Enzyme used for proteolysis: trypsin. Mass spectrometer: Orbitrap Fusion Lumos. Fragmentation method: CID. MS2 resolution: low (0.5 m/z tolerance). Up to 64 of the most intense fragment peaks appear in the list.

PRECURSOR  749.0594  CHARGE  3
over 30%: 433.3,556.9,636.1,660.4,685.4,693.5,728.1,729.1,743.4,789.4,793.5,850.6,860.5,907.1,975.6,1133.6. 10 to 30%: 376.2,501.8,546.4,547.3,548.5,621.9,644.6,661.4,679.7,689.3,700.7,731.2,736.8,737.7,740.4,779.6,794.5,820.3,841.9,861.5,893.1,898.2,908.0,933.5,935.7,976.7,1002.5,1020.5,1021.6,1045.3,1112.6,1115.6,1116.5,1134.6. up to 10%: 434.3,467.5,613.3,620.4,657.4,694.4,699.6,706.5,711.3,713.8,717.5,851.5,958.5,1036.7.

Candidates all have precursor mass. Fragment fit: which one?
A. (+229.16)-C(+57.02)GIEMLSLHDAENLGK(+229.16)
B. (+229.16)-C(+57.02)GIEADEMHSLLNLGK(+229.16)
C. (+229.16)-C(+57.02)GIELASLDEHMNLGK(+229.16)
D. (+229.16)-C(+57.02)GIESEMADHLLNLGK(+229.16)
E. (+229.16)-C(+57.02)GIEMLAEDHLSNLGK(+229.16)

Best fit: A
The b and y ion matches total 23 for A, 12 for B, 10 for C, 11 for D and 17 for E.

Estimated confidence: 99%
Labelled peaks:
- 376.2: y1
- 433.3: y2
- 434.3: y2 13C
- 546.4: y3
- 547.3: y3 13C
- 556.9: y8++
- 613.3: y9++
- 636.1: b9++
- 660.4: y4
- 661.4: y4 13C
- 689.3: b4
- 693.5: b10++
- 729.1: b11++
- 743.4: parent-H2O+++
- 789.4: y5
- 793.5: b12++
- 850.6: b13++
- 860.5: y6
- 861.5: y6 13C
- 907.1: b14++
- 933.5: b6
- 935.7: b15++
- 958.5: y7-NH3
- 975.6: y7
- 976.7: y7 13C
- 1002.5: b7-H2O
- 1020.5: b7
- 1021.6: b7 13C
- 1112.6: y8
- 1115.6: b8-H2O
- 1116.5: b8-H2O 13C
- 1133.6: b8
- 1134.6: b8 13C